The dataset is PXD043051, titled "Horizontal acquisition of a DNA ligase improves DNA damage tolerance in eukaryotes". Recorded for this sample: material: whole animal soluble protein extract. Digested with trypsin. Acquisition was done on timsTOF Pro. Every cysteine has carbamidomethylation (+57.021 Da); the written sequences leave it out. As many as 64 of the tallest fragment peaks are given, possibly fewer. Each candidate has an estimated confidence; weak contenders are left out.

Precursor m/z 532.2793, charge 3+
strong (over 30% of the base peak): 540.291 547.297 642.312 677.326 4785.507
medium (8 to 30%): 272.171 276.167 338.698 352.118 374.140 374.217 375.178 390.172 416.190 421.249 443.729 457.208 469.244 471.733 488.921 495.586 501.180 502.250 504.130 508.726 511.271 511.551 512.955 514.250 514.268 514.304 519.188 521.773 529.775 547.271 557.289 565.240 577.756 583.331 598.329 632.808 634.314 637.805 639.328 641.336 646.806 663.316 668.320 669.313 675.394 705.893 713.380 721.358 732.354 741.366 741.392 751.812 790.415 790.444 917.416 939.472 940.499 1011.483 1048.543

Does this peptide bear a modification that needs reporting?
Negative.

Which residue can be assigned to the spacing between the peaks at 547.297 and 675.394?
Measured gap 128.097 versus residue mass 128.095: a match to lysine (K).

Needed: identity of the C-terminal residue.
The residue is arginine (R).

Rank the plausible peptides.
LKAEDTFDKQFPR - 99%

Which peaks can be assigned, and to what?
272.17 is y2 | 469.24 is y7 2+ | 547.30 is y4 | 557.29 is b5 | 632.81 is y10-H2O 2+ | 668.32 is y11-H2O 2+ | 675.39 is y5 | 677.33 is y11 2+ | 732.35 is y12-H2O 2+ | 741.37 is y12 2+ | 790.42 is y6 | 1048.54 is b9

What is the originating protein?
Cilia- and flagella-associated protein 43 (EDS130_LOCUS22394, A0A814SG59, Adineta ricciae), residues 1359 to 1371 (other genes whose proteins hold it: 2).

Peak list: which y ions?
y2, y4, y5, y6, y7, y11 and y12.

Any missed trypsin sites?
The count is 2, after K2 and K9.

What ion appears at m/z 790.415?
m/z 790.415 = y6; the last 6 residues (DKQFPR), charge 1+.